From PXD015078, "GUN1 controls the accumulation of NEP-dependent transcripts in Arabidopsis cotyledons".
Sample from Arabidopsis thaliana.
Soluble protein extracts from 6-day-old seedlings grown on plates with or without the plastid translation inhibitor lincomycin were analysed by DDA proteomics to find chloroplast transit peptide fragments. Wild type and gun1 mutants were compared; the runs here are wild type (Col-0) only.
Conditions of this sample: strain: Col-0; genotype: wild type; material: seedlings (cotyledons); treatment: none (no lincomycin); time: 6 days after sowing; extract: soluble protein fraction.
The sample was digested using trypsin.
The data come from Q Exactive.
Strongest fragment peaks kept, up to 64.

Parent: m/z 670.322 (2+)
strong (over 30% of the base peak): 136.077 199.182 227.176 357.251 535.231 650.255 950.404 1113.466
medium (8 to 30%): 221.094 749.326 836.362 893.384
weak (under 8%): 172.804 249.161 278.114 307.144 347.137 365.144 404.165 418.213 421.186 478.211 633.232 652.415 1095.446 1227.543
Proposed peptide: IIYGGSVN[+0.9840]GGNC[+57.0215]K
Estimated confidence: very high
Share of listed intensity explained: 90%
Species: Arabidopsis thaliana
Fragment ions: 307.144 = y2 +C[+57.0215]K, 421.186 = y3 +N, 478.211 = y4 +G, 535.231 = y5 +G, 650.255 = y6 +N[+0.9840], 749.326 = y7 +V, 836.362 = y8 +S, 893.384 = y9 +G, 950.404 = y10 +G, 1113.466 = y11 +Y, 227.176 = b2 +II, 404.165 = y3-NH3, 633.232 = y6-NH3, 1095.446 = y11-H2O, 199.182 = a2, 221.094 = int YG, 278.114 = int YGG, 365.144 = int YGGS, 136.077 = immonium Y